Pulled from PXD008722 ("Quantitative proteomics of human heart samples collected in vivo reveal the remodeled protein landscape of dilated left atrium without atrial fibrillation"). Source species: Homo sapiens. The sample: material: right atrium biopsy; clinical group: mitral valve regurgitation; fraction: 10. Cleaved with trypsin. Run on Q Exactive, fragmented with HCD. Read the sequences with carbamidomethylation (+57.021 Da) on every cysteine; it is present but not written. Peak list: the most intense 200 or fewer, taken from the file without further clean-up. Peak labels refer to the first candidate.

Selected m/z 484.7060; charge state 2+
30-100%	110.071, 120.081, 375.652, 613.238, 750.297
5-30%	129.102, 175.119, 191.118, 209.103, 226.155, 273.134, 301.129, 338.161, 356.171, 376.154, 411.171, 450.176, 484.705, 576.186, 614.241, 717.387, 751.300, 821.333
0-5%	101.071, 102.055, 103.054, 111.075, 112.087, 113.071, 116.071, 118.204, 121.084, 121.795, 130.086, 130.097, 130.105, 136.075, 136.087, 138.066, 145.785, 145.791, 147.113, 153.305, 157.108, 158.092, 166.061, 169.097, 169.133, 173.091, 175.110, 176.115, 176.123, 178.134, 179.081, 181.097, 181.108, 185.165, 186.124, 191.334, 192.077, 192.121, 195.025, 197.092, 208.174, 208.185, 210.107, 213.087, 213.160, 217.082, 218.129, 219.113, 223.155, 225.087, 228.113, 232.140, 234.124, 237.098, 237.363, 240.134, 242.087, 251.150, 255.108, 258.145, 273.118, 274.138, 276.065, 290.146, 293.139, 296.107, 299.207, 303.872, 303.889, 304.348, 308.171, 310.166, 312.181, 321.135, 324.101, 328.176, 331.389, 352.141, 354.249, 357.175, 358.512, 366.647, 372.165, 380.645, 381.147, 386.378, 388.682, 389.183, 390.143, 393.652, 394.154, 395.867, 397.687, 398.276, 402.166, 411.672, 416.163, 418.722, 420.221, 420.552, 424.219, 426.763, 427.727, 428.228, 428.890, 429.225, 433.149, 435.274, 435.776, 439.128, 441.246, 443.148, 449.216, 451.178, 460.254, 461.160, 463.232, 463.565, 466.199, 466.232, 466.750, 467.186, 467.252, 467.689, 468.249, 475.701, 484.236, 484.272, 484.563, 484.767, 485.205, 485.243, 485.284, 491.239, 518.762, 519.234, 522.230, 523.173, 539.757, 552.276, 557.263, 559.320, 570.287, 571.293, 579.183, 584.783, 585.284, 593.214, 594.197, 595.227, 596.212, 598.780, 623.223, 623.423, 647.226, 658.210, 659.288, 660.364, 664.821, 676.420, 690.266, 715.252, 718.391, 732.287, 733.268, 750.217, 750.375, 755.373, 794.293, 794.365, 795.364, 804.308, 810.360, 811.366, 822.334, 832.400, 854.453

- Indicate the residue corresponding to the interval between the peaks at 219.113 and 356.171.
  Delta = 137.058; match: histidine (H) (residue mass 137.059).

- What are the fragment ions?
  y1 = 175.119, y2 = 290.146, y3 = 450.176, y4 = 613.238, y5 = 750.297, y5^2+ = 375.652, y6 = 821.333, y6^2+ = 411.171, b2 = 219.113, b3 = 356.171, b4 = 519.234, b6 = 794.293, y1-H2O = 157.108, y1-NH3 = 158.092, y2-NH3 = 273.118, y3-NH3 = 433.149, y4-H2O = 595.227, y4-NH3 = 596.212, y5-H2O = 732.287, y5-NH3 = 733.268, y5-H2O^2+ = 366.647, y6-NH3 = 804.308, y6-H2O^2+ = 402.166, b3-H2O = 338.161, a2 = 191.118, a3 = 328.176, a4 = 491.239, p-H2O^2+ = 475.701, p^2+ = 484.705, int AH-CO = 181.108, int AH = 209.103, int HY-CO = 273.134, int CD = 276.065, int YC-CO = 296.107, int HY = 301.129, int YC = 324.101, int AHY = 372.165, int YCD = 439.128, int HYC = 461.160, int HYCD = 576.186, H immonium = 110.071, R-NH3 immonium = 112.087, F immonium = 120.081, Y immonium = 136.075, H immonium 13C = 111.075, F immonium 13C = 121.084, y1 13C = 176.123, a2 13C = 192.121, int AH 13C = 210.107, int HY-CO 13C = 274.138, b3 13C = 357.175, y5^2+ 13C = 376.154, y6^2+ 13C = 411.672, y3 13C = 451.178, p^2+ 13C = 485.205, y4 13C = 614.241, y5 13C = 751.300, y6 13C = 822.334

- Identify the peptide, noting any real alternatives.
  FAHYCDR
Reliability: 0.99
Probably mixed in: LHGTVVEGR (2+), giving y2 = 232.140, b2 = 251.150, b3 = 308.171, y4 = 460.254, y5 = 559.320, y6 = 660.364, y7 = 717.387